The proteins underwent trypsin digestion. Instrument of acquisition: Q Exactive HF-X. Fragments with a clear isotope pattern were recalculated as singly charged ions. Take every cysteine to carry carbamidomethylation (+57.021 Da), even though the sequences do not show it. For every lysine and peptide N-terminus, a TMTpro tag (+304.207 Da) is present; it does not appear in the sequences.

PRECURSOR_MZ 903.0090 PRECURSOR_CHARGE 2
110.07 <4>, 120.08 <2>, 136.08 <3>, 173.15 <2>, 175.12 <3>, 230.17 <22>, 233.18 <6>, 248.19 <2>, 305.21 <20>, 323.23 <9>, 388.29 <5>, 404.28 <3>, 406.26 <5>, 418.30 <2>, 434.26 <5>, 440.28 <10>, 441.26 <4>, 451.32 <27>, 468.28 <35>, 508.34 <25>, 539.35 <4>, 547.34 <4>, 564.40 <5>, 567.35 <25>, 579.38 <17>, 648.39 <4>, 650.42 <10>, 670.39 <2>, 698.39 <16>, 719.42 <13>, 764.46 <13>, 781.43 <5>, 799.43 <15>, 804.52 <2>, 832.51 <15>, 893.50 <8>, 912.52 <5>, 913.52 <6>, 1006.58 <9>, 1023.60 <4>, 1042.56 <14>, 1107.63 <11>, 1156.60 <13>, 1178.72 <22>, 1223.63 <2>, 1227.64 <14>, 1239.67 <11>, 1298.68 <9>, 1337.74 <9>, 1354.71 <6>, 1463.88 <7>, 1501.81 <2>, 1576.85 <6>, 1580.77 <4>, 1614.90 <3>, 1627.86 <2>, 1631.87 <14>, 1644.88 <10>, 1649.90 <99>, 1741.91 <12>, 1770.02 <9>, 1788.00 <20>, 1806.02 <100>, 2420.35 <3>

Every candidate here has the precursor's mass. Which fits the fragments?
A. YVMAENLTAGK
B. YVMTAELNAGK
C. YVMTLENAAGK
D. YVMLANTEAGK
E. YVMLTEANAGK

Option C, YVMTLENAAGK. b and y ions matched in the spectrum: 9 for A, 11 for B, 15 for C, 9 for D and 12 for E.

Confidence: near certain, 99%
Marked peaks:
136.08	imm(Y)
305.21	whole tag
440.28	a1+
451.32	y1+
468.28	b1+
508.34	y2+
539.35	a2+
567.35	b2+
579.38	y3+
650.42	y4+
670.39	a3+
698.39	b3+
764.46	y5+
781.43	b4-H2O+
799.43	b4+
893.50	y6+
912.52	b5+
1006.58	y7+
1107.63	y8+
1337.74	y10+
1354.71	b10+